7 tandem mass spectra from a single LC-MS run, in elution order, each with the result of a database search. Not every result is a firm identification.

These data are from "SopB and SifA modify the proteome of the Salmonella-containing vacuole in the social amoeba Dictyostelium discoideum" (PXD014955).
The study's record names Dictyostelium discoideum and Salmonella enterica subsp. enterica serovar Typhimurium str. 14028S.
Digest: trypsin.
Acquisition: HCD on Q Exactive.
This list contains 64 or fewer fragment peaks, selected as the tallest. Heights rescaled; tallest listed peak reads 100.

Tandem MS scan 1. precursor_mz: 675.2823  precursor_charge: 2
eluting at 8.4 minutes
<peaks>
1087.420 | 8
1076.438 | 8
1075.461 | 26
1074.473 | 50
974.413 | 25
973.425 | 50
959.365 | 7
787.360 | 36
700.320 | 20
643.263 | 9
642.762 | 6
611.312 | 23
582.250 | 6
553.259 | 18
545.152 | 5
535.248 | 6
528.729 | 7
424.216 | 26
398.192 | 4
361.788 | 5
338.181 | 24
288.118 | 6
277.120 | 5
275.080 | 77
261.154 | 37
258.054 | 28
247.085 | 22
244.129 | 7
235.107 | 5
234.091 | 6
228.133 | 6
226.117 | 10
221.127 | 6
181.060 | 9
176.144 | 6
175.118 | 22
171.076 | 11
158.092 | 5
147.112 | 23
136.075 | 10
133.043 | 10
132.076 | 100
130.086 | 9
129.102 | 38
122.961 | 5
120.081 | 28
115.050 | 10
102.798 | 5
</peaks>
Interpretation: NC(+57.02)TGESFEYNK via the M+1 peak
Probability: 90%
Assignments:
| m/z | ion |
|---|---|
| 275.080 | b2 |
| 973.425 | y8 |
| 1074.473 | y9 |
| 129.102 | y1-H2O |
| 261.154 | y2 |
| 787.360 | y6 |
| 258.054 | b2-NH3 |
| 120.081 | imm(F) |
| 424.216 | y3 |
| 147.112 | y1 |
| 247.085 | a2 |
| 700.320 | y5 |
| 553.259 | y4 |
| 136.075 | imm(Y) |
| 133.043 | imm(C(cam)) |
| 130.086 | y1-NH3 |
| 528.729 | y9-H2O^2+ |
| 244.129 | y2-NH3 |
| 535.248 | y4-H2O |
| 288.118 | int. TGE |
| 235.107 | int. SF |

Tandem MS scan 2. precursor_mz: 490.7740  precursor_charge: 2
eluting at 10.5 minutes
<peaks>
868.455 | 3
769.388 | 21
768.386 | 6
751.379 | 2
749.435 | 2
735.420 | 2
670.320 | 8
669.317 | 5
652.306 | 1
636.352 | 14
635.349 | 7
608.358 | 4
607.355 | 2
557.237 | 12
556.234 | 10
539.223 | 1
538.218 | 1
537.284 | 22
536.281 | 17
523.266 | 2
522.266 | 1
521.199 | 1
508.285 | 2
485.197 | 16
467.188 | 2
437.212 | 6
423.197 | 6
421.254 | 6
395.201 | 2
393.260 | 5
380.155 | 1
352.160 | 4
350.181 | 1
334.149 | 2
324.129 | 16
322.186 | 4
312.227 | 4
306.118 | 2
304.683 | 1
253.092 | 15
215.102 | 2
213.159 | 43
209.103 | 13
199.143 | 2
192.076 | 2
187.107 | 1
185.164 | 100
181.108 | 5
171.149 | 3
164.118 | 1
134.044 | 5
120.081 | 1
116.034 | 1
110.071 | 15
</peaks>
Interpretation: LVVIAHDVD
Probability: 99%
Assignments:
| m/z | ion |
|---|---|
| 185.164 | a2 |
| 213.159 | b2 |
| 485.197 | y4 |
| 324.129 | int. AHD |
| 253.092 | int. HD |
| 110.071 | imm(H) |
| 209.103 | int. AH |
| 556.234 | y5 |
| 768.386 | y7 |
| 423.197 | int. AHDV |
| 437.212 | int. IAHD |
| 421.254 | int. VIAH |
| 134.044 | y1 |
| 669.317 | y6 |
| 181.108 | int. AH-CO |
| 322.186 | int. IAH |
| 312.227 | b3 |
| 352.160 | int. HDV |
| 171.149 | int. VV-CO |
| 467.188 | y4-H2O |
| 215.102 | y2-H2O |
| 199.143 | int. VV |
| 116.034 | y1-H2O |
| 538.218 | y5-H2O |

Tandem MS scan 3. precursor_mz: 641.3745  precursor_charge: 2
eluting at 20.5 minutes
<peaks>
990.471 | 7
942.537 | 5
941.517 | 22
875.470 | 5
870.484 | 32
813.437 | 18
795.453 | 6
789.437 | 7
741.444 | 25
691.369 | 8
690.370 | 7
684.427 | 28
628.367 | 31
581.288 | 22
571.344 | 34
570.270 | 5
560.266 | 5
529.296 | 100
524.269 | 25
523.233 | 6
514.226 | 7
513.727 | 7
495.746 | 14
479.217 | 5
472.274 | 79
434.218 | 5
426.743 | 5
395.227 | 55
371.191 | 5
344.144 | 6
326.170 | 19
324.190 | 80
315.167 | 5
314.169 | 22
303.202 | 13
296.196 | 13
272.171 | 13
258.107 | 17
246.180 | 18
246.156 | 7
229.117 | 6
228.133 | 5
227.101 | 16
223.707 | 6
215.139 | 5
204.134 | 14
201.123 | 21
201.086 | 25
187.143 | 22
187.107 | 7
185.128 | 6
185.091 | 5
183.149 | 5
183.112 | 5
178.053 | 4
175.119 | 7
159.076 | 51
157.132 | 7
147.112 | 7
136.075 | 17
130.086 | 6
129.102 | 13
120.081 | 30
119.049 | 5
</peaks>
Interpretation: QVLAE(+57.02)IVPEVK
Probability: 40%
Alternative assignments: QVLAEIVPE(+57.02)VK (30%)
Same sequence; the site is what is uncertain.
Assignments for the leading candidate:
| m/z | ion |
|---|---|
| 324.190 | b3-NH3 |
| 472.274 | y4 |
| 395.227 | b4-NH3 |
| 571.344 | y5 |
| 870.484 | y7 |
| 684.427 | y6 |
| 941.517 | y8 |
| 581.288 | b5-NH3 |
| 326.170 | int. VPE |
| 246.180 | y2 |
| 129.102 | y1-H2O |
| 147.112 | y1 |
| 130.086 | y1-NH3 |
| 426.743 | y7-H2O^2+ |
| 371.191 | int. LAE(+57.02) |
| 228.133 | b2 |

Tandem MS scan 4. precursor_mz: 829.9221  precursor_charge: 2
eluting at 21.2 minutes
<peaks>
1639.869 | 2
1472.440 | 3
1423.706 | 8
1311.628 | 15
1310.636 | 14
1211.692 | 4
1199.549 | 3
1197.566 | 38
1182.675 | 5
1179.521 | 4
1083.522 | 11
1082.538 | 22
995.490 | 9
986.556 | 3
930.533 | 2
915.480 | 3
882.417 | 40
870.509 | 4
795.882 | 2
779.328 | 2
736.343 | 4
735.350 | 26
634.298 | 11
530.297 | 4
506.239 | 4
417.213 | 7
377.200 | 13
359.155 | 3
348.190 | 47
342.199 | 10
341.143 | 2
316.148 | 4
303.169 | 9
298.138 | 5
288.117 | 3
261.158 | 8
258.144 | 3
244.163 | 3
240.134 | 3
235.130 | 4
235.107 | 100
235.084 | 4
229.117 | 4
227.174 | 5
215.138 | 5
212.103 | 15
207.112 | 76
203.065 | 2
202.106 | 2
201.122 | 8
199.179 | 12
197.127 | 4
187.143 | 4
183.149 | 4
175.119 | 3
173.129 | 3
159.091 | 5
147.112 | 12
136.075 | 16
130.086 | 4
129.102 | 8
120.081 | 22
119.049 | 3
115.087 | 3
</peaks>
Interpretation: SFLLDSLFTQETEK via the M+1 peak
Probability: 99%
Assignments:
| m/z | ion |
|---|---|
| 235.107 | b2 |
| 207.112 | a2 |
| 348.190 | b3 |
| 882.417 | y7 |
| 1197.566 | y10 |
| 735.350 | y6 |
| 120.081 | imm(F) |
| 1082.538 | y9 |
| 1311.628 | y11 iso1 |
| 1310.636 | y11 |
| 377.200 | y3 |
| 147.112 | y1 |
| 199.179 | int. LL-CO |
| 634.298 | y5 |
| 342.199 | int. LLD |
| 995.490 | y8 |
| 201.122 | int. SL |
| 1423.706 | y12 |
| 129.102 | y1-H2O |
| 261.158 | int. FL |
| 227.174 | int. LL |
| 298.138 | int. LDS-H2O |
| 506.239 | y4 |
| 316.148 | int. LDS |
| 229.117 | int. LD |
| 130.086 | y1-NH3 |
| 359.155 | int. TQE |
| 258.144 | y2-H2O |
| 173.129 | int. SL-CO |
| 341.143 | int. TQE-H2O |
| 203.065 | int. DS |

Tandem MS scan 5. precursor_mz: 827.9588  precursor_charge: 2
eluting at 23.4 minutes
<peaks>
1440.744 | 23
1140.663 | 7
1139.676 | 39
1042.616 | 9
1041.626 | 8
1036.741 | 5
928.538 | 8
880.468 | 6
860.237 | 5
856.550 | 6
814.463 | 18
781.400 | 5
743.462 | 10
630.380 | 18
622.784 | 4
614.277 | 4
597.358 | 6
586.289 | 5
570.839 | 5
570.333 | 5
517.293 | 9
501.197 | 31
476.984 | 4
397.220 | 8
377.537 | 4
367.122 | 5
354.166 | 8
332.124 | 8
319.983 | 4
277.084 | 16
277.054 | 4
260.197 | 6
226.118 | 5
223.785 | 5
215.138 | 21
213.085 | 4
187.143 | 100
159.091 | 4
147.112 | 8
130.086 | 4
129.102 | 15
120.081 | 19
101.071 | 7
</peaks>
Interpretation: TIGN(+0.98)EPWLLLAADIK
Probability: 90%
Assignments:
| m/z | ion |
|---|---|
| 187.143 | a2 |
| 1139.676 | y10 |
| 1440.744 | y13 |
| 215.138 | b2 |
| 630.380 | y6 |
| 129.102 | y1-H2O |
| 743.462 | y7 |
| 517.293 | y5 |
| 1042.616 | y9 |
| 397.220 | int. PWL |
| 147.112 | y1 |
| 260.197 | y2 |
| 856.550 | y8 |
| 570.839 | y10^2+ iso1 |
| 570.333 | y10^2+ |
| 130.086 | y1-NH3 |
| 159.091 | imm(W) |

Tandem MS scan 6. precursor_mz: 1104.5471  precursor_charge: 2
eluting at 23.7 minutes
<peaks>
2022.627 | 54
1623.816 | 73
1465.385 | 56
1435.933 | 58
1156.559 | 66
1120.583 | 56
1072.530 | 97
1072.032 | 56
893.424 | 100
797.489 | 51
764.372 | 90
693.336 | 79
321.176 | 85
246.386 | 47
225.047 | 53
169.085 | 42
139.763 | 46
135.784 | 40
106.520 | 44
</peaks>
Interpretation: ASPISM(+15.99)ELQDLIEAGSDISSK via the M+1 peak
Probability: 60%
Assignments:
| m/z | ion |
|---|---|
| 893.424 | y9 |
| 764.372 | y8 |
| 321.176 | y3 |
| 693.336 | y7 |

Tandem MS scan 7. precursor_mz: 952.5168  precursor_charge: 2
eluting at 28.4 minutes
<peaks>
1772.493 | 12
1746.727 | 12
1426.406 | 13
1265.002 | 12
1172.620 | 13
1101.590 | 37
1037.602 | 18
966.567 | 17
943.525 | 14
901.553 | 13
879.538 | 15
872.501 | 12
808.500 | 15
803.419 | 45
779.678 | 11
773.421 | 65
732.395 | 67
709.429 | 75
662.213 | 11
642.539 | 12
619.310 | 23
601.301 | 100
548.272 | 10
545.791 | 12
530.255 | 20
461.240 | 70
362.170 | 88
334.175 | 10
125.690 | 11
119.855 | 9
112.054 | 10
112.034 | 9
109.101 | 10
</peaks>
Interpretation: (+27.99)-YAVVSALAASAVPALVM(+15.99)AR
Probability: 90%
Assignments:
| m/z | ion |
|---|---|
| 601.301 | b6-H2O |
| 362.170 | b3 |
| 461.240 | b4 |
| 732.395 | b7 |
| 773.421 | y7 |
| 803.419 | b8 |
| 1101.590 | y11 |
| 619.310 | b6 |
| 530.255 | b5-H2O |
| 1037.602 | y11-CH4SO |
| 966.567 | y10-CH4SO |
| 808.500 | y8-CH4SO |
| 879.538 | y9-CH4SO |
| 943.525 | y9 |
| 872.501 | y8 |
| 548.272 | b5 |
| 334.175 | a3 |